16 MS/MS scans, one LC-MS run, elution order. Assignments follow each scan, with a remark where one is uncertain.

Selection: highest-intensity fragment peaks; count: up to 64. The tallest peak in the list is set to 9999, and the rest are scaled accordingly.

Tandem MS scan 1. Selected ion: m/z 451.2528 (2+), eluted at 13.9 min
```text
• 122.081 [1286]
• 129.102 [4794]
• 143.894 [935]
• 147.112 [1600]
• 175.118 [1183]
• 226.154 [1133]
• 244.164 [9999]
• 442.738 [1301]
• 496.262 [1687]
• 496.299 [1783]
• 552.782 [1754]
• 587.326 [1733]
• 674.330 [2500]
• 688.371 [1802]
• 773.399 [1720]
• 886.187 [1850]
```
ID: KVEDSVPK 90%
Error: -0.7 ppm; Order taken from the database: E3-V6
Marked peaks: 129.102 is y1-H2O, 147.112 is y1, 226.154 is y2-H2O, 244.164 is y2, 442.738 is precursor-NH3²⁺, 674.330 is y6, 773.399 is y7

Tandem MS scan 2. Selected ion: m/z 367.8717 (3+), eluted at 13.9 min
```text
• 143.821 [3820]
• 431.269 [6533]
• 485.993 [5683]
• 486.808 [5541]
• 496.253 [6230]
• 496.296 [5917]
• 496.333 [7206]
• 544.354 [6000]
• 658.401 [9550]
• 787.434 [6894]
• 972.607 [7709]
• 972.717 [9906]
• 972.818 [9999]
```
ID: QSVENLKQR 99%
Error: -0.5 ppm; Order taken from the database: Q1-V3, K7-R9
Marked peaks: 431.269 is y3, 544.354 is y4, 658.401 is y5, 787.434 is y6

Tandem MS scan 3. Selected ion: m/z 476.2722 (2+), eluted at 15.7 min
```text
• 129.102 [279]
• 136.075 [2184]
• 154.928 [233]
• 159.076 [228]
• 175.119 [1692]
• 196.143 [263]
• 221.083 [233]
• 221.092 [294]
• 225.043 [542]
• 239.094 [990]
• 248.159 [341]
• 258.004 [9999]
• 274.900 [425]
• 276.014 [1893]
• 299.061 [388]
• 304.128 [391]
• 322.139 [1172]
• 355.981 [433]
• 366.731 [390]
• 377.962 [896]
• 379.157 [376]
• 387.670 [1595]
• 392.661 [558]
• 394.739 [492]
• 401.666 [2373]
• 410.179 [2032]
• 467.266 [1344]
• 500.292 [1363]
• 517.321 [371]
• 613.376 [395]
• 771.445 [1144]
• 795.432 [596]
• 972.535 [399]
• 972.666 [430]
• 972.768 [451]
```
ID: YGTIVSRR 90%
Error: +0.1 ppm; Order taken from the database: V5-R7
Marked peaks: 136.075 is Imm-Y, 175.119 is y1, 221.092 is b2, 304.128 is b3-H2O, 322.139 is b3, 394.739 is y7²⁺, 467.266 is precursor-H2O²⁺, 500.292 is y4-NH3, 517.321 is y4, 613.376 is y5-NH3, 771.445 is y7-NH3

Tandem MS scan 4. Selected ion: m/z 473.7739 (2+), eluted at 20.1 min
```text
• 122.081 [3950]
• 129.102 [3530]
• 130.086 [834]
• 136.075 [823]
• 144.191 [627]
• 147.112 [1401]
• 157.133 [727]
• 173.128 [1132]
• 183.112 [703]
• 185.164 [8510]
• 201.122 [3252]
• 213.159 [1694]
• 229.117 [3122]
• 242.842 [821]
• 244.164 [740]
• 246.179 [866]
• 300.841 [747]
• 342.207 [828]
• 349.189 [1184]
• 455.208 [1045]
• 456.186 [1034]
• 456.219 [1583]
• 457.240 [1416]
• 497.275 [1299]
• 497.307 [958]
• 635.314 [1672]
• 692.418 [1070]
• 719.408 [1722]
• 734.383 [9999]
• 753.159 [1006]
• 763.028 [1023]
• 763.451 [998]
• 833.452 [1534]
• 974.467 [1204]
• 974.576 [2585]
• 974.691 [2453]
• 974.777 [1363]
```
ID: IVVNTAAMK 90%
Error: +1.6 ppm; Order taken from the database: N4-A6, A7-M8
Marked peaks: 129.102 is y1-H2O, 130.086 is y1-NH3, 147.112 is y1, 185.164 is a2, 213.159 is b2, 349.189 is y3, 635.314 is y6, 734.383 is y7, 833.452 is y8

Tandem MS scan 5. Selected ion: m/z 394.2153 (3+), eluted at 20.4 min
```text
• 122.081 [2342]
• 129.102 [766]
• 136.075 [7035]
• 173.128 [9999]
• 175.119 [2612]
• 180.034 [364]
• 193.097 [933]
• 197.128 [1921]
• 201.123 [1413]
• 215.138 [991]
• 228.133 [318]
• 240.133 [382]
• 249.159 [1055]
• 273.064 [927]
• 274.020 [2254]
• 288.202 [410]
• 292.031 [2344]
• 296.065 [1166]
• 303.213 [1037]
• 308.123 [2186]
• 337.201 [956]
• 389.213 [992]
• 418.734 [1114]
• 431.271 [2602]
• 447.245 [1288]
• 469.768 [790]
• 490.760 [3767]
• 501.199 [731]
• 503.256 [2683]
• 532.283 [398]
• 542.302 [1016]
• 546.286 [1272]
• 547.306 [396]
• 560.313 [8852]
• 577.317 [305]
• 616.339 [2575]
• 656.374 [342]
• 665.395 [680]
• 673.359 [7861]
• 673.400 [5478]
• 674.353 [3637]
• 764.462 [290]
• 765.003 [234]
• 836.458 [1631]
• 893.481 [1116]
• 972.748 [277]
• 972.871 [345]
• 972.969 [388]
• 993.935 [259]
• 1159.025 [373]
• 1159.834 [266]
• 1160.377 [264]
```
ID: SLSGYLEQKR 99%
Error: -0.6 ppm; Order taken from the database: none
Marked peaks: 136.075 is Imm-Y, 173.128 is a2, 175.119 is y1, 201.123 is b2, 303.213 is y2, 308.123 is int SGY, 337.201 is y5²⁺, 418.734 is y6²⁺, 431.271 is y3, 447.245 is y7²⁺, 490.760 is y8²⁺, 542.302 is y4-H2O, 547.306 is y9²⁺, 560.313 is y4, 656.374 is y5-NH3, 673.400 is y5, 836.458 is y6, 893.481 is y7

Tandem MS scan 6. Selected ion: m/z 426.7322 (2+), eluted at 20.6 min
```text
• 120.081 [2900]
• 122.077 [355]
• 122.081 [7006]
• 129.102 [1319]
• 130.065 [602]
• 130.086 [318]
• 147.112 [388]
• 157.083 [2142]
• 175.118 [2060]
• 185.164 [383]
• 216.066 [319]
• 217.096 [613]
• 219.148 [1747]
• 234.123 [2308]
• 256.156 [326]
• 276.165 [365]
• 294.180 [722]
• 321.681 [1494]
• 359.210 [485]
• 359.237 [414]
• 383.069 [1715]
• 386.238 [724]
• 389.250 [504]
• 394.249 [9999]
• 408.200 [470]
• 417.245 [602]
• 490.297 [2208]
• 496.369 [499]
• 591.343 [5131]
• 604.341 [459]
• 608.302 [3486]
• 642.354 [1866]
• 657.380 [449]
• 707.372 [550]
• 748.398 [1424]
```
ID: NFTTLTR 90%
Error: -0.3 ppm; Order taken from the database: N1-F2
Marked peaks: 120.081 is Imm-F, 175.118 is y1, 234.123 is a2, 276.165 is y2, 389.250 is y3, 490.297 is y4, 591.343 is y5

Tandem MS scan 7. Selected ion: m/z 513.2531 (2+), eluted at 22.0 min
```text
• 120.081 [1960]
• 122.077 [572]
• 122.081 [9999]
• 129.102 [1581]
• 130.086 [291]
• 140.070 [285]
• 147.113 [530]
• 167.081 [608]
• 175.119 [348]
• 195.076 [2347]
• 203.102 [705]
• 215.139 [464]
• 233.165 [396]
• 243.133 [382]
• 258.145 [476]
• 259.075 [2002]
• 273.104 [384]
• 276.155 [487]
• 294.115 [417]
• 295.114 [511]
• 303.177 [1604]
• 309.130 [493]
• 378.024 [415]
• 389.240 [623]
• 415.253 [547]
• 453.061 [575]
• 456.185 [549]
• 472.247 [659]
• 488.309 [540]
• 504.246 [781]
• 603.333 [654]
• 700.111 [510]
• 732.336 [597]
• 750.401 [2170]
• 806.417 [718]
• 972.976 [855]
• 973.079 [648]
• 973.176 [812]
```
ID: QM(+15.99)FDVIEK 99%
Error: +1.7 ppm; Order taken from the database: Q1-M2
Marked peaks: 120.081 is Imm-F, 129.102 is y1-H2O, 130.086 is y1-NH3, 147.113 is y1, 258.145 is y2-H2O, 259.075 is b2-NH3, 276.155 is y2, 389.240 is y3, 488.309 is y4, 504.246 is precursor-H2O²⁺, 603.333 is y5, 732.336 is b6-H2O, 750.401 is y6

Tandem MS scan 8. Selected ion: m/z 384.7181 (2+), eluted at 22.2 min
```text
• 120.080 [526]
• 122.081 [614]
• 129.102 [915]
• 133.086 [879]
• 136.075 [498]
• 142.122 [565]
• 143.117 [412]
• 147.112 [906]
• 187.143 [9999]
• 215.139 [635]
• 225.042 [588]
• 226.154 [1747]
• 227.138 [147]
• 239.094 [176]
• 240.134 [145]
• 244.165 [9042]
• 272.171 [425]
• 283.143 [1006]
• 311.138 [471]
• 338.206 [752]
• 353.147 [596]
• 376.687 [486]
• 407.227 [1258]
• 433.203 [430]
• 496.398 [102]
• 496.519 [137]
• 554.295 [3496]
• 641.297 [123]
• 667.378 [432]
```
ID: not identified

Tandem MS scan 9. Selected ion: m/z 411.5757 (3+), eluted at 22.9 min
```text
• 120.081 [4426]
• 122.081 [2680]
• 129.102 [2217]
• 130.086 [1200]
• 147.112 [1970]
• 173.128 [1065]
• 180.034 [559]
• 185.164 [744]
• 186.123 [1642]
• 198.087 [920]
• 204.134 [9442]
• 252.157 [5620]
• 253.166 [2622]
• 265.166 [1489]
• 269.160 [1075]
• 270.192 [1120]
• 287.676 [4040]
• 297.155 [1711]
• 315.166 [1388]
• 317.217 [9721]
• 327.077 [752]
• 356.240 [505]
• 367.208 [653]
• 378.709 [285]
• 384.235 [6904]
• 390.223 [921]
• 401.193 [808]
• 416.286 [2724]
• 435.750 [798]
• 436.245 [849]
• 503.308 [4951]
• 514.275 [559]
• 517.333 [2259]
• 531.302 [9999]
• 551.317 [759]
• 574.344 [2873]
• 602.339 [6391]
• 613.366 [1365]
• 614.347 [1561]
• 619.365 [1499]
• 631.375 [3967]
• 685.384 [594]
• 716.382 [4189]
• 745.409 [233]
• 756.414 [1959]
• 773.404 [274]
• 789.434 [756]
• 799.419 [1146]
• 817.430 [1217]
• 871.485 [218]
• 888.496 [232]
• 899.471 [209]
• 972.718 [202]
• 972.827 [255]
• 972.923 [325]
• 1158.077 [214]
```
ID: LRNFANTVIGK 99%
Error: +1.3 ppm; Order taken from the database: L1-R2
Marked peaks: 120.081 is Imm-F, 129.102 is y1-H2O, 130.086 is y1-NH3, 147.112 is y1, 186.123 is y2-H2O, 204.134 is y2, 253.166 is b2-NH3, 270.192 is b2, 297.155 is int NTV-H2O, 315.166 is int NTV, 317.217 is y3, 356.240 is a3, 367.208 is b3-NH3, 384.235 is b3, 416.286 is y4, 503.308 is a4, 514.275 is b4-NH3, 517.333 is y5, 531.302 is b4, 574.344 is a5, 602.339 is b5, 613.366 is y6-H2O, 614.347 is y6-NH3, 631.375 is y6, 685.384 is y7-NH3, 716.382 is b6, 789.434 is a7, 799.419 is b7-H2O, 817.430 is b7, 899.471 is b8-NH3

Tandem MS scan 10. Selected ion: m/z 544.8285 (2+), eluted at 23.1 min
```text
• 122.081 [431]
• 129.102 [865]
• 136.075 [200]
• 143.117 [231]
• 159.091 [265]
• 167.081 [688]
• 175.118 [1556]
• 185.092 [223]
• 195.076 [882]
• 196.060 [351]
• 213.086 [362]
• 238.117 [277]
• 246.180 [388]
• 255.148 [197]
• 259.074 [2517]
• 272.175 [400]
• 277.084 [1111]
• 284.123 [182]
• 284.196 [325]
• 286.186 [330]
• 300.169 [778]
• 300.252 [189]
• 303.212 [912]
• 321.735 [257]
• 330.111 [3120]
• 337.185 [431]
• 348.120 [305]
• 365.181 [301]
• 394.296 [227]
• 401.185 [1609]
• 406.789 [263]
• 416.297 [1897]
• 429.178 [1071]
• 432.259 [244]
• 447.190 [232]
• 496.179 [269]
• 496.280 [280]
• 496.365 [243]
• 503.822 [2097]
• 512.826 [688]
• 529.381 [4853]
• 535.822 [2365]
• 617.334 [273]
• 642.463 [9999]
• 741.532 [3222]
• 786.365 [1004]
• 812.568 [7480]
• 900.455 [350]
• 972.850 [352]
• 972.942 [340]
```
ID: EM(+15.99)AVLLLKR 99%
Error: +0.1 ppm; Order taken from the database: E1-M2
Marked peaks: 175.118 is y1, 213.086 is b2-CH4SO, 259.074 is b2-H2O, 277.084 is b2, 284.123 is b3-CH4SO, 284.196 is int AVL, 286.186 is y2-NH3, 303.212 is y2, 321.735 is y5²⁺, 330.111 is b3-H2O, 348.120 is b3, 406.789 is y7²⁺, 416.297 is y3, 429.178 is b4-H2O, 447.190 is b4, 512.826 is precursor-CH4SO²⁺, 529.381 is y4, 535.822 is precursor-H2O²⁺, 642.463 is y5, 741.532 is y6, 812.568 is y7

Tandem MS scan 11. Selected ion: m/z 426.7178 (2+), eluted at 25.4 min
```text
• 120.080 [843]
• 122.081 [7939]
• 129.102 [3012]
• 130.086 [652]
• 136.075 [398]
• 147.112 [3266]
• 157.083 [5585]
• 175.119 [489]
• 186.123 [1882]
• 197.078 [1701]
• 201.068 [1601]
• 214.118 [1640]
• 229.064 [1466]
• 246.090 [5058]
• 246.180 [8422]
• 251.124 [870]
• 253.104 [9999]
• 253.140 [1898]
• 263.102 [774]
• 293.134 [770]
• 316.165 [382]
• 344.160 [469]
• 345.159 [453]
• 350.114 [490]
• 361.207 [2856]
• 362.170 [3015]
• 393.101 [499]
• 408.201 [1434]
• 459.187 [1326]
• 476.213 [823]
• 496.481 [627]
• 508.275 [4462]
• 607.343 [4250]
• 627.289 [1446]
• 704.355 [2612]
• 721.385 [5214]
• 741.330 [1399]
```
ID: MNVFDVK 99%
Error: -0.1 ppm; Order taken from the database: none
Marked peaks: 120.080 is Imm-F, 129.102 is y1-H2O, 130.086 is y1-NH3, 147.112 is y1, 186.123 is int NV-CO, 214.118 is int NV, 229.064 is b2-NH3, 246.090 is b2, 246.180 is y2, 263.102 is int FD, 345.159 is b3, 361.207 is y3, 362.170 is int VFD, 476.213 is int NVFD, 508.275 is y4, 607.343 is y5, 704.355 is y6-NH3, 721.385 is y6

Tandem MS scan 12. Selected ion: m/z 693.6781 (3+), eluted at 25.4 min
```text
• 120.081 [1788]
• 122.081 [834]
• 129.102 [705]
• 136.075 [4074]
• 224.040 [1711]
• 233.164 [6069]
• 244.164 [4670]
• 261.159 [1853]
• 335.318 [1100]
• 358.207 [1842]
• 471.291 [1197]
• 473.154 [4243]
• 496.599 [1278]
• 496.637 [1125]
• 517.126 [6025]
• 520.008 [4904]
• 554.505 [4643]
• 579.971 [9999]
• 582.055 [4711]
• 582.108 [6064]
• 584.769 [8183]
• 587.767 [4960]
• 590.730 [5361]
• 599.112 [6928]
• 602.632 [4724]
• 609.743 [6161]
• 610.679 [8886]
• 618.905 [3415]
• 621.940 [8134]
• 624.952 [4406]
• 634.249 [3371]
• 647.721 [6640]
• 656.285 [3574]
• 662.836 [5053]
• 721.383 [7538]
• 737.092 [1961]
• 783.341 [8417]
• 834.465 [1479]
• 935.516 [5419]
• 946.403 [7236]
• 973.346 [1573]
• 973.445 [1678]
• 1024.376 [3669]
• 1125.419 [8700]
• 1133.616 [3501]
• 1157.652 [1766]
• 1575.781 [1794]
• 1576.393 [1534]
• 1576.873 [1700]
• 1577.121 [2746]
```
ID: ATMHDVQYPTTISYINPK 90%
Error: -0.9 ppm; Order taken from the database: A1-Q7, P9-T10, S13-Y14, P17-K18
Marked peaks: 129.102 is y1-H2O, 136.075 is Imm-Y, 244.164 is y2, 358.207 is y3, 471.291 is y4, 721.383 is y6, 783.341 is b7, 834.465 is y7, 935.516 is y8, 946.403 is b8, 1133.616 is y10

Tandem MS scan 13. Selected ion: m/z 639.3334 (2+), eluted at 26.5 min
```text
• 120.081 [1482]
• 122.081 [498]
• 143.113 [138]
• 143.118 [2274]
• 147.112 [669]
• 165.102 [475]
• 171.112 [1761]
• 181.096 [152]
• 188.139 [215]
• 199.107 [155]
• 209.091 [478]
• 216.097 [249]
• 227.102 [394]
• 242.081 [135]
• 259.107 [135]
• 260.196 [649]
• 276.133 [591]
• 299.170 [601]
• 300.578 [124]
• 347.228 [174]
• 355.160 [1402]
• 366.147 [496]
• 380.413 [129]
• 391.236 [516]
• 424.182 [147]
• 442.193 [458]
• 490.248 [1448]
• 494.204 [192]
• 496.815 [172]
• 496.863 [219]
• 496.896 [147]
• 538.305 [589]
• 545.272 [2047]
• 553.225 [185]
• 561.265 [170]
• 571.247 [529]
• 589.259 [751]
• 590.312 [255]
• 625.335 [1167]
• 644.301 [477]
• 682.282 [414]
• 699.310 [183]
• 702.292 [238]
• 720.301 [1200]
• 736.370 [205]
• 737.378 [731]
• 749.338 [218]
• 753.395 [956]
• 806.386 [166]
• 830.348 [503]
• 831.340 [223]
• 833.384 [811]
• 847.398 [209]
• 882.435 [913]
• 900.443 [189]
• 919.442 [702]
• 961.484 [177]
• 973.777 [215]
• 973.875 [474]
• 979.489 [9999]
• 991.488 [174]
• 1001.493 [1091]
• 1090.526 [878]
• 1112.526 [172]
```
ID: GLQPEQSFMIK 99%
Error: +2.9 ppm; Order taken from the database: G1-L2
Marked peaks: 120.081 is Imm-F, 143.118 is a2, 147.112 is y1, 171.112 is b2, 199.107 is int PE-CO, 209.091 is int PE-H2O, 216.097 is int QS, 227.102 is int PE, 260.196 is y2, 299.170 is b3, 355.160 is int QPE, 366.147 is int SFM, 391.236 is y3, 442.193 is int PEQS, 490.248 is y8²⁺, 494.204 is int QSFM, 538.305 is y4, 545.272 is y9-H2O²⁺, 589.259 is int PEQSF, 625.335 is y5, 720.301 is int PEQSFM, 736.370 is y6-NH3, 753.395 is y6, 882.435 is y7, 961.484 is y8-H2O, 979.489 is y8, 1090.526 is y9-NH3
Another precursor seems to contribute: FQTYFDQISK (2+, m/z 638.81): 276.133 is b2, 347.228 is y3, 590.312 is y5, 737.378 is y6, 900.443 is y7, 1001.493 is y8

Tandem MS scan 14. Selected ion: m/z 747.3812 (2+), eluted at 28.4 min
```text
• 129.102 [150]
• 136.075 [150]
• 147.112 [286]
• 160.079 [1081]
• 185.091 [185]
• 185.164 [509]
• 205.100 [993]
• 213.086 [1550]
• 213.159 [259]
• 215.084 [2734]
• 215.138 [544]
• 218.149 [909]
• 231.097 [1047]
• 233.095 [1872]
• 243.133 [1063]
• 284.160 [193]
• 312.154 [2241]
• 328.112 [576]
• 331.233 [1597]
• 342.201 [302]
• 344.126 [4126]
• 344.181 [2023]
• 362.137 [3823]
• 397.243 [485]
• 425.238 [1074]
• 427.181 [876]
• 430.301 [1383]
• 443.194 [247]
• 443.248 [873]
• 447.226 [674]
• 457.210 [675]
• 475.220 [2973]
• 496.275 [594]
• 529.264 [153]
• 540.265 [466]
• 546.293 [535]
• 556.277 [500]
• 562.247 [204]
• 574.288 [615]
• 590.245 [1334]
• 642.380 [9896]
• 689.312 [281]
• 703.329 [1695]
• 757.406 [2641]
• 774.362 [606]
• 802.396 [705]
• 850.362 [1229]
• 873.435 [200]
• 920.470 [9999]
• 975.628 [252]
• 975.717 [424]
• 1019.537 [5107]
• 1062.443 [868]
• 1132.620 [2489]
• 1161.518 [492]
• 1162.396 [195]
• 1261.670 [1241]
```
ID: MTELVYDPDVIAK 99%
Error: -0.3 ppm; Order taken from the database: M1-T2, P8-D9
Marked peaks: 129.102 is y1-H2O, 136.075 is Imm-Y, 147.112 is y1, 185.091 is int DP-CO, 185.164 is int LV-CO, 205.100 is a2, 213.086 is int DP, 213.159 is int LV, 215.084 is b2-H2O, 215.138 is int EL-CO, 218.149 is y2, 231.097 is int TE, 233.095 is b2, 243.133 is int EL, 312.154 is int PDV, 328.112 is int DPD, 331.233 is y3, 342.201 is int ELV, 344.126 is b3-H2O, 344.181 is int TEL, 362.137 is b3, 425.238 is int PDVI, 427.181 is int DPDV, 430.301 is y4, 443.248 is int TELV, 447.226 is a4, 457.210 is b4-H2O, 475.220 is b4, 496.275 is int PDVIA, 546.293 is a5, 556.277 is b5-H2O, 574.288 is b5, 642.380 is y6, 757.406 is y7, 920.470 is y8, 1019.537 is y9, 1132.620 is y10, 1261.670 is y11

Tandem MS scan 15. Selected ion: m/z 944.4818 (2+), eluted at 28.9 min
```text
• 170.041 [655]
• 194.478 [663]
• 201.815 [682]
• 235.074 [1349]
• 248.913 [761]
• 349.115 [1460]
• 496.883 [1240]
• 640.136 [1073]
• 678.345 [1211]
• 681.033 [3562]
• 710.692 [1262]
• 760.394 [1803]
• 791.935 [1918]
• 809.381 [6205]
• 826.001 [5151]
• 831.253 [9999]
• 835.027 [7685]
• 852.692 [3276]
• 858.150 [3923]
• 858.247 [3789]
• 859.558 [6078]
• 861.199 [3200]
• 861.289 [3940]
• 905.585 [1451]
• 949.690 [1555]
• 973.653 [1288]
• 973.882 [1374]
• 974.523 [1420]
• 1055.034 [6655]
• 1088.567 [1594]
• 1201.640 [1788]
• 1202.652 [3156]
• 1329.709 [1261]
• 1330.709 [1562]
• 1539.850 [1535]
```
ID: M(+15.99)SNPIQLNTILNTQER 90%
Error: -1.6 ppm; Order taken from the database: M1-S2, P4-I5, T9-I10, L11-R16
Marked peaks: 235.074 is b2, 349.115 is b3, 760.394 is y6, 974.523 is y8, 1088.567 is y9, 1201.640 is y10, 1329.709 is y11, 1330.709 is y11 iso1, 1539.850 is y13

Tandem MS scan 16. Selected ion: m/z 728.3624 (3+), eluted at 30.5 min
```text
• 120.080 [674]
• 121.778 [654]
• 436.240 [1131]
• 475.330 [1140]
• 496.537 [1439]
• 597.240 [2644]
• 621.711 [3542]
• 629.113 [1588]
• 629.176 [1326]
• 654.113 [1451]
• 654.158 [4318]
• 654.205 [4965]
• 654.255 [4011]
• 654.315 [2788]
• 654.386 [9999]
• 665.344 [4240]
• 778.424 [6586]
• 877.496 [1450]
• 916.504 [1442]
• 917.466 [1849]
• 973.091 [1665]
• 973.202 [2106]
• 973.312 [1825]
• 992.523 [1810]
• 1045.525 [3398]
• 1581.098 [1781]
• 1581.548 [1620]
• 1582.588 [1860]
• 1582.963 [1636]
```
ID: ESTVIEGQEAFDVLTQTSTK 90%
Error: +0.6 ppm; Order taken from the database: E1-F11, T15-Q16, T17-K20
Marked peaks: 120.080 is Imm-F, 436.240 is y4, 665.344 is y6, 778.424 is y7, 877.496 is y8, 992.523 is y9

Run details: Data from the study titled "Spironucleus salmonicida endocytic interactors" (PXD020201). Species sampled: Spironucleus salmonicida. Native anti-HA co-immunoprecipitation from wild-type and HA-CHC transgenic S. salmonicida trophozoites without cross-linking; SDS-PAGE, Instant blue staining, in-gel trypsin digestion; label-free LC-MS/MS on Orbitrap Fusion Lumos; Scaffold spectral-count filtering. Experimental condition: extract: native anti-HA co-immunoprecipitation eluate. Peptides were generated by digestion with trypsin. Recorded on Orbitrap Fusion Lumos.